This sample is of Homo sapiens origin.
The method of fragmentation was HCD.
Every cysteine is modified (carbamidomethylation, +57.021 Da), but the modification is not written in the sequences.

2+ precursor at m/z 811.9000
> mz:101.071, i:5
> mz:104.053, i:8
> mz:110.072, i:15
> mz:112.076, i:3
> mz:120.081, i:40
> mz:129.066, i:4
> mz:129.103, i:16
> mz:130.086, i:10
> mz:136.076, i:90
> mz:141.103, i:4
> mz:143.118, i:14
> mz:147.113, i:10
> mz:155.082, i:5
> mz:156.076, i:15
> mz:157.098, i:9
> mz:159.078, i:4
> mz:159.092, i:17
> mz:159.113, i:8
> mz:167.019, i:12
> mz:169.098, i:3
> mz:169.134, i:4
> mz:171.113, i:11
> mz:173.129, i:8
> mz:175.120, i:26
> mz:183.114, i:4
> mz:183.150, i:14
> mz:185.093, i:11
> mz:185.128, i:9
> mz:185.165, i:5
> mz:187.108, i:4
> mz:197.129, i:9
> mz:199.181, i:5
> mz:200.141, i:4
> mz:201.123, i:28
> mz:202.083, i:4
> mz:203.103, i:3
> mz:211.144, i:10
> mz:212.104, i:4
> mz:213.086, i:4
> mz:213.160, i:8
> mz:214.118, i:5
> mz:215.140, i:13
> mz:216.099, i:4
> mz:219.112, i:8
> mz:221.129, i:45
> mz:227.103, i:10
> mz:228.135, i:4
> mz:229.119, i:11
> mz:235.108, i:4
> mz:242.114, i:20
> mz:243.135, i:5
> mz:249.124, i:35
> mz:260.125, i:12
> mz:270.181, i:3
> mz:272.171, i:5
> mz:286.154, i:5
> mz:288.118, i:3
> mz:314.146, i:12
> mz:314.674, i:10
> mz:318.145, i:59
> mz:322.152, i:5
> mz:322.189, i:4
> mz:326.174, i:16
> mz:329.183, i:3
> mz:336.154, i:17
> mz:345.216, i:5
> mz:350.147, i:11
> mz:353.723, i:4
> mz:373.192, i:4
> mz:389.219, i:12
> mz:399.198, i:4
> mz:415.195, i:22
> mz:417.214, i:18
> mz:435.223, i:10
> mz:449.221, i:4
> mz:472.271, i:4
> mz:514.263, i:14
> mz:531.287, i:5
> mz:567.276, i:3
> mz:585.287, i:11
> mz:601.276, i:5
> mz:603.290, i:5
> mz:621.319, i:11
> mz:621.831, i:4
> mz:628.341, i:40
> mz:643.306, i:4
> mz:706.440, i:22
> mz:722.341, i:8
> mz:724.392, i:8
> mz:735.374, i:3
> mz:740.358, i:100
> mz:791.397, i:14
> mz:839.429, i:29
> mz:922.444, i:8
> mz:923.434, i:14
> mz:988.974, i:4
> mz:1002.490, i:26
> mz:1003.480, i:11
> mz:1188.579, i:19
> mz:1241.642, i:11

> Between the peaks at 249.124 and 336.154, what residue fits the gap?
A gap of 87.030 fits serine (S), residue mass 87.032.

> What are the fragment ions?
110.072 = immonium H; 120.081 = immonium F; 136.076 = immonium Y; 156.076 = y1; 159.078 = internal-TG; 159.092 = immonium W; 159.113 = internal-SV-CO; 169.098 = internal-SV-H2O; 169.134 = internal-VP-CO; 173.129 = internal-VT-CO; 183.114 = internal-VT-H2O; 187.108 = internal-SV; 197.129 = internal-VP; 201.123 = internal-VT; 221.129 = a2; 227.103 = internal-PE; 229.119 = internal-EV; 235.108 = internal-FS; 242.114 = internal-TGT-H2O; 249.124 = b2; 260.125 = internal-TGT; 286.154 = internal-VW; 314.146 = y3; 318.145 = b3-H2O; 326.174 = internal-VPE; 336.154 = b3; 415.195 = y4; 417.214 = b4-H2O; 435.223 = b4; 449.221 = internal-VWY; 514.263 = y5; 585.287 = internal-PEVTGT; 603.290 = b5-H2O; 643.306 = y6; 722.341 = y7-H2O; 740.358 = y7; 839.429 = y8; 1002.490 = y9; 1188.579 = y10

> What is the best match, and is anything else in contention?
TFSVWYVPEVTGTH
Confidence: 99%

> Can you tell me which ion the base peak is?
The ion y7 accounts for m/z 740.358: the last 7 residues (PEVTGTH), charge 1+.

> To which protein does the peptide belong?
Filamin-A (FLNA, P21333), residues 341 to 354.

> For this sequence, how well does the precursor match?
Referenced to the computed m/z of 811.8961, the error is +4.8 ppm.

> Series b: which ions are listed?
b2, b3 and b4.